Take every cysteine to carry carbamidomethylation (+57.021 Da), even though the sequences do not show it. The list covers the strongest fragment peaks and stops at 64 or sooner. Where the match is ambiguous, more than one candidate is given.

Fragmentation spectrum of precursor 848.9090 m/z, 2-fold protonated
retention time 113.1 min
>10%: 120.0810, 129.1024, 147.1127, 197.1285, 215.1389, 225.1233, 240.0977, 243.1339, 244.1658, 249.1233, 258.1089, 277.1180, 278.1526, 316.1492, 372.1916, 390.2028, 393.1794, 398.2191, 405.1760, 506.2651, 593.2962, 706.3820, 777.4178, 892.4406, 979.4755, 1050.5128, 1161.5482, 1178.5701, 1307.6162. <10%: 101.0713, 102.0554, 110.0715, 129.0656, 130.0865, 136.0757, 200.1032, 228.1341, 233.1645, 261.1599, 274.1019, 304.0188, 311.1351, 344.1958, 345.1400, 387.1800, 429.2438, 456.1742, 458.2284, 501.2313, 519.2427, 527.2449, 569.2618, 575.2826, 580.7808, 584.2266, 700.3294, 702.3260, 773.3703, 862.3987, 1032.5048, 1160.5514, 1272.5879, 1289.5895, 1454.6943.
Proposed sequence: ELFEQASDALSLDMK, probability 0.99
Mass error: +0.5 ppm
Matched intensity: 86%
Cleavages seen: 13 of 14
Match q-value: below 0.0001
Protein's organism: Helicobacter cinaedi
Observed mass: 1695.803 Da
Peak identities: 101.07 -> imm Q | 102.06 -> a1 | 120.08 -> imm F | 129.10 -> y1-H2O | 130.09 -> y1-NH3 | 147.11 -> y1 | 200.10 -> internal QA | 215.14 -> a2 | 225.12 -> b2-H2O | 233.16 -> internal LF-CO | 240.10 -> internal EQ-H2O | 243.13 -> b2 | 249.12 -> internal FE-CO | 258.11 -> internal EQ | 261.16 -> internal LF | 274.10 -> internal ASD | 277.12 -> internal FE | 278.15 -> y2 | 316.15 -> internal SLD | 345.14 -> internal ASDA | 372.19 -> b3-H2O | 390.20 -> b3 | 393.18 -> y3 | 405.18 -> internal FEQ | 501.23 -> b4-H2O | 506.27 -> y4 | 519.24 -> b4 | 575.28 -> y5-H2O | 580.78 -> y11-H2O++ | 593.30 -> y5 | 700.33 -> b6-H2O | 706.38 -> y6 | 777.42 -> y7 | 892.44 -> y8 | 979.48 -> y9 | 1032.50 -> y10-H2O | 1050.51 -> y10 | 1160.55 -> y11-H2O | 1161.55 -> y11-NH3 | 1178.57 -> y11 | 1307.62 -> y12 | 1454.69 -> y13

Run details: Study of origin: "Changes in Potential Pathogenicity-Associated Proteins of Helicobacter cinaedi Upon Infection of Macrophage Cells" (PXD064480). Source organism: Helicobacter cinaedi CCUG 18818 = ATCC BAA-847. The sample: strain: ATCC BAA-847. Enzyme used for proteolysis: trypsin. Instrument of acquisition: Q Exactive HF.